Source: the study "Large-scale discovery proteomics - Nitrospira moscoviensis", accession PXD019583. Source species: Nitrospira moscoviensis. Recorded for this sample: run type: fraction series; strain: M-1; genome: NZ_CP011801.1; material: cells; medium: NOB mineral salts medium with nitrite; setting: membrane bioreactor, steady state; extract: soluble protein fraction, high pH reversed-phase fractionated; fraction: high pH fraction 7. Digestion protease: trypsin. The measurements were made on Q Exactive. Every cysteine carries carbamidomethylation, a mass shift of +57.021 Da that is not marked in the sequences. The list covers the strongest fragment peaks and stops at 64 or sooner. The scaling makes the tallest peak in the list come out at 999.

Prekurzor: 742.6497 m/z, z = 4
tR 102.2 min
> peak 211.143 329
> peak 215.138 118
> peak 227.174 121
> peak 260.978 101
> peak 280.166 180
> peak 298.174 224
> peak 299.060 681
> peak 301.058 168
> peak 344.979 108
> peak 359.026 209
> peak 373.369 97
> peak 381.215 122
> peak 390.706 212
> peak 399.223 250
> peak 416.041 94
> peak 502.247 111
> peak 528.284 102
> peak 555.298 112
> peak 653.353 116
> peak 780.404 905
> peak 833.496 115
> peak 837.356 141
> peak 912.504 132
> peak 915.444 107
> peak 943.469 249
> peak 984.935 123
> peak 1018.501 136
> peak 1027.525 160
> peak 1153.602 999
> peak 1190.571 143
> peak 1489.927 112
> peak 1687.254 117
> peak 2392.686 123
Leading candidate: LLLDENLSEYLLPSITPLYPQSGHVR (0.90)
Modified residues: none | Formula: C136H215N33O41 | Matched intensity: 55% | Cleavages seen: 6 of 25 | Protein match: DUF5615 domain-containing protein (NITMOv2_3591, A0A0K2GGA5) | Species: Nitrospira moscoviensis | Neutral mass: 2966.570 Da
Labelled peaks: y10 at 1153.602, y7 at 780.404, internal LP at 211.143, internal PSIT at 399.223, y8 at 943.469, internal LPS at 298.174, y7++ at 390.706, internal LPS-H2O at 280.166, b9 at 1027.525, b2 at 227.174, internal IT at 215.138, y5 at 555.298